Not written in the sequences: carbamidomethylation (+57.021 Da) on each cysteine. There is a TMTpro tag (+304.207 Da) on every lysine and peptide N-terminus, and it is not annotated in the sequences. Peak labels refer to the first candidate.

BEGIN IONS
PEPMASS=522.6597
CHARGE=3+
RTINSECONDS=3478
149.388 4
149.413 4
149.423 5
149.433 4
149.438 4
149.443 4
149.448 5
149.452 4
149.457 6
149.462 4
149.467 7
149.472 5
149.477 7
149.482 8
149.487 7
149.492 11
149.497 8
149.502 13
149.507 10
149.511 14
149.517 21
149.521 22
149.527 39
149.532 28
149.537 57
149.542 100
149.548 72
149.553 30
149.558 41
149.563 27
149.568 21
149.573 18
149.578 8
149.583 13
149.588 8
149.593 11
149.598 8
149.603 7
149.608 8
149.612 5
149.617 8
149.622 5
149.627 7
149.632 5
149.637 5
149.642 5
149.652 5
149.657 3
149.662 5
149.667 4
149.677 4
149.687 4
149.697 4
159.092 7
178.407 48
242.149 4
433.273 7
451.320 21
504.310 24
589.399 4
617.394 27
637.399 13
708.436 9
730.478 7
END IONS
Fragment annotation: {"451.320": "y1", "637.399": "y2", "708.436": "y3", "433.273": "b1", "504.310": "b2", "617.394": "b3", "730.478": "b4", "589.399": "a3", "159.092": "immonium W"}
Call: QAILQAWK
Estimated probability: 90%
Formula: C61[13C]14H122N14[15N]4O17 | Theoretical neutral mass: 1564.9586 Da | Precursor error: -0.9 ppm | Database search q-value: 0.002 | Protein match: Mediator of RNA polymerase II transcription subunit 24 (MED24, O75448) | Protein positions: 8-15 | Organism: Homo sapiens | Stretches of unproven order: none

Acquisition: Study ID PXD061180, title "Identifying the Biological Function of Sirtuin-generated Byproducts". The analysed material came from Homo sapiens. The sample: strain: HCT116; material: cell lysate; extract: soluble fraction after 48-58 °C heat gradient; multiplexed treatments: water control, O-acetyl-ADP-ribose, ADP-ribose, nicotinamide, NAD, AMP (1 mM each). Protein digestion was performed with trypsin. Acquisition: HCD on Orbitrap Fusion Lumos.